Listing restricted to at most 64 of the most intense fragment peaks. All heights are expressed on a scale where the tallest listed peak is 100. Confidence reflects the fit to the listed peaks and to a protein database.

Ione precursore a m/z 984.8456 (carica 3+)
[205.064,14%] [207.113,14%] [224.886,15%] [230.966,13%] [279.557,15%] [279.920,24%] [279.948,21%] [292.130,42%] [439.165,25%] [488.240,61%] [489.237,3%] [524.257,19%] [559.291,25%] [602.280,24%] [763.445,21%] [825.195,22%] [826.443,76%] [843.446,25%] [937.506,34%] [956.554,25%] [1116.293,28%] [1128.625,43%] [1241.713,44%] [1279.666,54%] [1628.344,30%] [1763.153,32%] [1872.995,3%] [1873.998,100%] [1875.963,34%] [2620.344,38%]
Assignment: SFGM[+15.9949]IAGGTGIAPMYQIITAILKNPEDK
Confidence: 90%
Modifications: oxidation on M4 | Chemical formula: C132H214N32O40S2 | Precursor mass error: +0.4 ppm | Species: Candida albicans | Observed mass: 2951.515 Da
Annotation: 205.064 -> int(GM[+15.9949]); 207.113 -> a2; 292.130 -> b3; 439.165 -> b4; 488.240 -> y4; 559.291 -> b6-CH4SO; 602.280 -> y5; 826.443 -> y7-NH3; 843.446 -> y7; 937.506 -> y16^2+; 956.554 -> y8; 1128.625 -> y10; 1241.713 -> y11; 1873.998 -> y16

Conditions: The sample analysed here came from Candida albicans. The study develops mass spectrometry and bioinformatics pipelines to detect low-level amino acid misincorporation across the Candida albicans proteome. It compares a wild-type strain with an engineered strain that misincorporates leucine at high levels at CUG codons. Each lysate was split into 8 gel fractions, and the fractions were reinjected using exclusion lists. Recorded for this sample: strain: T0; genotype: wild type; material: cells; medium: YPD; time: exponential phase (OD 1.0-1.5). Protease for the digest: trypsin. The instrument was Q Exactive.